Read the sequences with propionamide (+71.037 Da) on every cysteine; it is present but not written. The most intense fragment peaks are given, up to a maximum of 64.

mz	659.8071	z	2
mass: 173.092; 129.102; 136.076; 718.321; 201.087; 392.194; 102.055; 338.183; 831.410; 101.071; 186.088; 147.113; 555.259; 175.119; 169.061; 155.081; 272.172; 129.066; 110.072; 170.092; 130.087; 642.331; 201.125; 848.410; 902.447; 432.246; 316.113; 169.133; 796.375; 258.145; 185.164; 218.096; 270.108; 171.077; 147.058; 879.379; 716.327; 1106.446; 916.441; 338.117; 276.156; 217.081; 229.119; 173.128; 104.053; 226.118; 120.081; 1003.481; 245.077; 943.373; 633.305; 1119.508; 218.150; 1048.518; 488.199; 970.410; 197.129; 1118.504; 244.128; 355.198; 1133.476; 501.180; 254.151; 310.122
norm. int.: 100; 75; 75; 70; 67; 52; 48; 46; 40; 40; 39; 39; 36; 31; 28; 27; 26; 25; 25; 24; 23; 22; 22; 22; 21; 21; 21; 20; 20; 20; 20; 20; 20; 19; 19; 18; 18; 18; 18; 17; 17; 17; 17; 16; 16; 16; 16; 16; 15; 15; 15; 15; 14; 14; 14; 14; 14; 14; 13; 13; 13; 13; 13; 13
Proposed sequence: AEDTALYYCAK
Chance of being right: 90%
Close rivals: none in contention
Mods: only the fixed ones
Chemical formula: C58H87N13O20S
Cleavages seen: 9 of 10
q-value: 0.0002
Labelled peaks:
mz,ion
102.055,immonium E
129.102,y1-H2O
130.087,y1-NH3
136.076,immonium Y
147.113,y1
173.092,a2
201.087,b2
201.125,y2-NH3
218.150,y2
316.113,b3
392.194,y3
488.199,b5
501.180,YYC internal
555.259,y4
718.321,y5
831.410,y6
902.447,y7
1003.481,y8
1118.504,y9
1119.508,y9 13C

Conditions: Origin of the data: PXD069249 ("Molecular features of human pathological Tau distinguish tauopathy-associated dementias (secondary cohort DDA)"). Taxonomy: Homo sapiens. Experimental condition: material: brain tissue, Brodmann area 39; extract: sarkosyl-insoluble fraction; clinical group: progressive supranuclear palsy. The proteins had been digested by trypsin. For these measurements the instrument was Q Exactive HF and fragmentation was done by HCD.